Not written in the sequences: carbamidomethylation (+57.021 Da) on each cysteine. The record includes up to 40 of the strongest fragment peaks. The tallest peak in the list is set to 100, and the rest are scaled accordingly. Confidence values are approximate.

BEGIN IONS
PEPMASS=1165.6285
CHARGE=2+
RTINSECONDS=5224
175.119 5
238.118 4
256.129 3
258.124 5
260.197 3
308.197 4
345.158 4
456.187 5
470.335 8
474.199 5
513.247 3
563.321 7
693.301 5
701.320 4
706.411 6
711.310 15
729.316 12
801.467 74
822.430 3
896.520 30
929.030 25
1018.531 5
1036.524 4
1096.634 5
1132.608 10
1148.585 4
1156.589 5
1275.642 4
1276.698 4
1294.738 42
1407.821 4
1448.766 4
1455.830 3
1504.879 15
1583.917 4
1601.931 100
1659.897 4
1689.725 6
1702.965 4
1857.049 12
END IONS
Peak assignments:
mz,ion
260.197,y2
470.335,y4
896.520,y8
1096.634,y10
1294.738,y12
1407.821,y13
1504.879,y14
1601.931,y15
801.467,y15++
1702.965,y16
1857.049,y18
929.030,y18++
258.124,b2
345.158,b3
474.199,b4
729.316,b7
1583.917,y15-H2O
456.187,b4-H2O
711.310,b7-H2O
238.118,int PGT-H2O
256.129,int PGT
308.197,int PPL
563.321,int PGTPPL
Peptide: WASEPGTPPLPTSLPSQNPILK, 99%
Elemental formula: C107H168N26O32
Theoretical neutral mass: 2329.2318 Da
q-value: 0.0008
Source protein: Serrate RNA effector molecule homolog (SRRT, Q9BXP5)
Position in protein: 538-559
Species: Homo sapiens

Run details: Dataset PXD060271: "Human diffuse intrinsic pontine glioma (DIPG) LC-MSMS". Sample species: Homo sapiens. Sample details: material: cells; extract: anti-Flag immunoprecipitation. Protein cleavage by trypsin. Acquired on Q Exactive HF with HCD.